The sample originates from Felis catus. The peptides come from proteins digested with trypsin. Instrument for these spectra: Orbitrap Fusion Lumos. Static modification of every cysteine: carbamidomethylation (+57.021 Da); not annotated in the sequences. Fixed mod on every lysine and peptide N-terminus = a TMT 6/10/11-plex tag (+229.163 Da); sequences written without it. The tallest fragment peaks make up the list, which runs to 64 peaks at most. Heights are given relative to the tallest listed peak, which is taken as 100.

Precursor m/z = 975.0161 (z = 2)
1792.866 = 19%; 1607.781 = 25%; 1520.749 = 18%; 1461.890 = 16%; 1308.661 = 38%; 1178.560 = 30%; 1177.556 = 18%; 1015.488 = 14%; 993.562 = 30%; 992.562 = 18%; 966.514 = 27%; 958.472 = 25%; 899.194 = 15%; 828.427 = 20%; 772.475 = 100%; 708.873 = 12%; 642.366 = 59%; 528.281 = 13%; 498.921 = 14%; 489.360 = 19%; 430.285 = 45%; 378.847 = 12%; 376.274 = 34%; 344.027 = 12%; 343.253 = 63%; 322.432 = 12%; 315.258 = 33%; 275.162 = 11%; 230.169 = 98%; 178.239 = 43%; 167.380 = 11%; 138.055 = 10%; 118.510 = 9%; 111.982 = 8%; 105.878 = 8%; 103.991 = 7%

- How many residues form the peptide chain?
  Residues: 14.

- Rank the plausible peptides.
  ISPDGEEGYPGELK
Assignment confidence: near certain
Lower-ranked matches: nothing close

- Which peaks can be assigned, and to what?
  230.17: intact tag
315.26: a1
343.25: b1
376.27: y1
430.29: b2
489.36: y2
642.37: b4
772.48: y5
828.43: b6
992.56: y7
1177.56: b9

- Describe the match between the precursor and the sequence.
  Calculated m/z 975.0170 implies an error of -1.0 ppm.

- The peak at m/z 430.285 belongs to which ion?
  m/z 430.285: b2, the first 2 residues (IS), charge 1+.

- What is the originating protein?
  Aldose 1-epimerase (GALM, A0ABI7YSR3), residues 132 to 145.

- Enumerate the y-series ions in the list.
  y1, y2, y5 and y7.